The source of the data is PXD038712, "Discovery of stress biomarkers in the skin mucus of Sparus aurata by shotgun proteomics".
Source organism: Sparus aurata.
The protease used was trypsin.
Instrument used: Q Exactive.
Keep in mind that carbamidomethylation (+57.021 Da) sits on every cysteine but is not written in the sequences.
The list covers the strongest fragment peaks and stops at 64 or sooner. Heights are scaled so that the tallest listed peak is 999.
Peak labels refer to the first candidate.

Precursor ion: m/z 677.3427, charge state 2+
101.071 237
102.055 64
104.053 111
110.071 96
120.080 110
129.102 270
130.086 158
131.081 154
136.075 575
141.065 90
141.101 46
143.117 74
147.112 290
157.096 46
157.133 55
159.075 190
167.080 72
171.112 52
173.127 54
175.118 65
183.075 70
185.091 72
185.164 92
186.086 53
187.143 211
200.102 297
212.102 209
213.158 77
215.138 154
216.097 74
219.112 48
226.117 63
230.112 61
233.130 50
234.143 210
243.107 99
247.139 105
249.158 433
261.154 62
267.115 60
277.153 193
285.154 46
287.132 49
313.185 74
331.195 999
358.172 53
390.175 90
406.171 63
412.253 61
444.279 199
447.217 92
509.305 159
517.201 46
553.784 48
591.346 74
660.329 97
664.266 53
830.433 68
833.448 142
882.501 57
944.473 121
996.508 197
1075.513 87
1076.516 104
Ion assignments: 101.071 imm(Q), 120.080 imm(F), 129.102 y1-18, 130.086 y1-17, 131.081 a2, 136.075 imm(Y), 141.065 b2-18, 147.112 y1, 157.096 int. PS-28, 159.075 b2, 167.080 int. PS-18, 185.091 int. PS, 200.102 int. AQ, 212.102 b3-18, 230.112 b3, 234.143 y2, 243.107 int. NQ, 287.132 int. SAQ, 313.185 y3-18, 331.195 y3, 358.172 b4, 390.175 int. NQF, 406.171 int. QYN, 444.279 y4, 553.784 y9-18^2, 591.346 y5, 833.448 y7, 996.508 y8
Peptide: ASAQYNQFLPSK
ID confidence: 99%
Other contenders: none
Elemental formula: C61H92N16O19 | Bond coverage: 9 of 11 | Species: Sparus aurata | Observed mass: 1352.671 Da